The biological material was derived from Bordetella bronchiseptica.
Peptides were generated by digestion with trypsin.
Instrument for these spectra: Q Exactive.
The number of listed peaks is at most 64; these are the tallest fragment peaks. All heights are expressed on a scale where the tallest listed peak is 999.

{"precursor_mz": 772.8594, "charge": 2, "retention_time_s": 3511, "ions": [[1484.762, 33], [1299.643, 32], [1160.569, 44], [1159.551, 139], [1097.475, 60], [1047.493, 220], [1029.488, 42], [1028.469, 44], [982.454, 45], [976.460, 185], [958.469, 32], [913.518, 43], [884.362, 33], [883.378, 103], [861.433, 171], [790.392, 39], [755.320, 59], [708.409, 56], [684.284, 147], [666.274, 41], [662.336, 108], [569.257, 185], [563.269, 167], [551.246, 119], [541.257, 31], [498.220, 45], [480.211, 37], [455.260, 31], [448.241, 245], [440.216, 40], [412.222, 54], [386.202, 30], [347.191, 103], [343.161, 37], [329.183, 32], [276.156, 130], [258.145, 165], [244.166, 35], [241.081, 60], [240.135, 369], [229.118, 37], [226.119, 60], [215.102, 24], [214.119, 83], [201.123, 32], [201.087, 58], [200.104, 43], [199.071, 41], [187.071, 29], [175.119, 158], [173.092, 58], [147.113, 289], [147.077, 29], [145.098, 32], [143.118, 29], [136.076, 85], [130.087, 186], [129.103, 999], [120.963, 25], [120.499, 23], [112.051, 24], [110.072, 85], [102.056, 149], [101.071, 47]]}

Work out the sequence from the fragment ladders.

The precursor, m/z 772.8594 with charge state 2+, has neutral mass 1543.704 Da.

y series read C-terminus first; origin at water plus a proton (19.018):
y1 147.113: +128.095 = K
y2 276.156: +129.043 = E
y3 347.191: +71.035 = A
y4 448.241: +101.050 = T
y5 563.269: +115.028 = D
y6 662.336: +99.067 = V
y7 790.392: +128.056 = Q
y8 861.433: +71.041 = A
y9 976.460: +115.027 = D
y10 1047.493: +71.033 = A
Whole peptide (MH+) minus the last y ion: 497.22 = a gap, not read here

b ions read from the N-terminal end; the starting point is a proton (1.007):
b? 241.081: +240.074 = a gap, not read here
b? 498.220: +257.139 = a gap that could be E + K, or R + T
b? 569.257: +71.037 = A
b? 684.284: +115.027 = D
b? 755.320: +71.036 = A
b? 883.378: +128.058 = Q
b? 982.454: +99.076 = V
b? 1097.475: +115.021 = D

Together the steps give [240.074][257.139]ADAQVDTAEK, with each open stretch written as its mass.

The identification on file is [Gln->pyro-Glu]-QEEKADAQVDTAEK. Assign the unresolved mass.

The gap of 240.074 is [Gln->pyro-Glu]-QE, calculated 240.075.
The gap of 257.139 is EK, calculated 257.138.
The peptide's calculated mass is 1543.700 Da.

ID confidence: 99%
Fragment matches: 129.103 y1-H2O+, 147.113 y1+, 448.241 y4+, 1047.493 y10+, 130.087 y1-NH3+, 569.257 b5+, 976.460 y9+, 861.433 y8+, 563.269 y5+, 258.145 y2-H2O+, 102.056 imm(E), 684.284 b6+, 276.156 y2+, 551.246 b5-H2O+, 662.336 y6+, 347.191 y3+, 883.378 b8+, 1097.475 b10+, 241.081 b2+, 755.320 b7+, 201.087 int(AE), 173.092 int(TA), 101.071 imm(Q), 498.220 b4+, 982.454 b9+, 200.104 int(AQ), 1029.488 y10-H2O+, 666.274 b6-H2O+, 790.392 y7+, 480.211 b4-H2O+, 343.161 int(QVD), 145.098 int(TA-CO), 329.183 y3-H2O+, 386.202 int(KADA), 187.071 int(AD), 215.102 int(VD)